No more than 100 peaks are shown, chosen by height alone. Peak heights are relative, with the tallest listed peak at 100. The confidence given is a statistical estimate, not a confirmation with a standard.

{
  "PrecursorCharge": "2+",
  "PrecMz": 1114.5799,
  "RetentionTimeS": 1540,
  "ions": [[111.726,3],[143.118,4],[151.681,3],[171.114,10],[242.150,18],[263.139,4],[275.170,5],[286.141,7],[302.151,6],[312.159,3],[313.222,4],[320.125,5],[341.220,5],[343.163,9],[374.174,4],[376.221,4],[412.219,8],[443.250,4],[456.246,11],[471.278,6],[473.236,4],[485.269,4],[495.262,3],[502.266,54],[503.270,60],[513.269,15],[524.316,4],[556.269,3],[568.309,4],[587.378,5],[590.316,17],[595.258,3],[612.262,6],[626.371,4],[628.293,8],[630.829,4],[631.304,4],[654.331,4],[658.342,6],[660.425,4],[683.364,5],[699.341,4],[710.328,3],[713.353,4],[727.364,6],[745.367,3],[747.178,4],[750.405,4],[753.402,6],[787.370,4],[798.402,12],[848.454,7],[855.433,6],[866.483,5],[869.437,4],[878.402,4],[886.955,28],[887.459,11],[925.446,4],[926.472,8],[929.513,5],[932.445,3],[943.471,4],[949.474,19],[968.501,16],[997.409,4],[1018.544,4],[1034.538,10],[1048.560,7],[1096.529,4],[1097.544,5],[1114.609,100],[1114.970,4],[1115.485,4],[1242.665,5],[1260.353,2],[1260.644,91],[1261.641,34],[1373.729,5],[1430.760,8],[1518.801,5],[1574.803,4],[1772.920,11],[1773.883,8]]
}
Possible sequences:
1. AVAVDPTGSGIPDVTSGTNLTAGK | 0.99
Mods: none
Formula: C94H158N26O36
Calculated mass: 2227.1332 Da
Precursor mass error: +5.4 ppm
Matched intensity: 41%
Bond coverage: 12 of 23
Order not fixed by the main ion series: A1-V2, P6-T7, G8-S9, P12-D13, V14-T15, S16-L20, A22-K24
Annotation: 143.118 [a2], 171.114 [b2], 242.150 [b3], 275.170 [y3], 286.141 [AVD internal], 313.222 [a4], 341.220 [b4], 343.163 [PTGS internal], 376.221 [y4], 456.246 [b5], 513.269 [PTGSGI internal], 630.829 [y13²⁺], 750.405 [y16-H2O²⁺], 798.402 [b9], 848.454 [y9], 855.433 [b10], 886.955 [y19²⁺], 887.459 [y19²⁺ 13C], 968.501 [b11], 1048.560 [y11], 1260.644 [y13], 1261.641 [y13 13C], 1373.729 [y14], 1430.760 [y15], 1574.803 [y17], 1772.920 [y19]

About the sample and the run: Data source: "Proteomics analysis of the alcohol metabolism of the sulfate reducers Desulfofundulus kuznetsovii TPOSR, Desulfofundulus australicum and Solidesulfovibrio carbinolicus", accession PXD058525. Proteolysis: trypsin. MS2 spectra: HCD, acquired on Orbitrap Exploris 480.